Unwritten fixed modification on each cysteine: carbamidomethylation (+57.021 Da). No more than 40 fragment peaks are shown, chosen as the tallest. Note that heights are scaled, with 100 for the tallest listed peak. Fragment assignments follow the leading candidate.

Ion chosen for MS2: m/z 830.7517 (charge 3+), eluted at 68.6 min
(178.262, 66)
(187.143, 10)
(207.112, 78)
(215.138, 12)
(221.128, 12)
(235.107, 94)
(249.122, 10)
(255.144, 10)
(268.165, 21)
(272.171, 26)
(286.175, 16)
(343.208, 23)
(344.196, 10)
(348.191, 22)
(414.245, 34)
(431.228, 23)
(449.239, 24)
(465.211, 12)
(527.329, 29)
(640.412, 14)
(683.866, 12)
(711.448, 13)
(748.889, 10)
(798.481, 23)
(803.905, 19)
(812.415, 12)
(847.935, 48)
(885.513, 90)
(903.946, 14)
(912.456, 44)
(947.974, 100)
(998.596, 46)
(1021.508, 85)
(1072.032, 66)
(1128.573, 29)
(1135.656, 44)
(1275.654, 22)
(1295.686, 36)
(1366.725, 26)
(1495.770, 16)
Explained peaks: 272.171 is y2 +PR | 343.208 is y3 +A | 414.245 is y4 +A | 527.329 is y5 +I | 640.412 is y6 +I | 711.448 is y7 +A | 798.481 is y8 +S | 885.513 is y9 +S | 998.596 is y10 +L | 1135.656 is y11 +H | 1295.686 is y12 +C | 1366.725 is y13 +A | 683.866 is y13^2+ | 1495.770 is y14 +E | 812.415 is y15^2+ +Q | 847.935 is y16^2+ +A | 912.456 is y17^2+ +E | 947.974 is y18^2+ +A | 1021.508 is y19^2+ +F | 1072.032 is y20^2+ +T | 1128.573 is y21^2+ +L | 235.107 is b2 +YA | 348.191 is b3 +L | 449.239 is b4 +T | 255.144 is y2-17 | 803.905 is y15-17^2+ | 903.946 is y17-17^2+ | 431.228 is b4-18 | 207.112 is a2 | 187.143 is int LT-28 | 215.138 is int LT | 221.128 is int TF-28 | 249.122 is int TF | 268.165 is int ALT-18 | 286.175 is int ALT
Putative peptide: YALTFAEAQEACHLSSAIIAAPR (almost certain, 99%)
Molecular formula: C110H172N30O34S; Share of listed intensity explained: 91%; Cleavages seen: 20 of 22; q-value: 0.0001; Precursor neutral mass: 2489.233 Da; Stretches of unproven order: Y1-A2, P22-R23

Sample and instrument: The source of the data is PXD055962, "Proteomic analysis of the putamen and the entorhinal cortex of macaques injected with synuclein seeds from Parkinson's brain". Sample details: organism: Papio (baboon). enzyme=trypsin. The mass spectrometer used was Orbitrap Fusion Lumos, with HCD as the fragmentation method.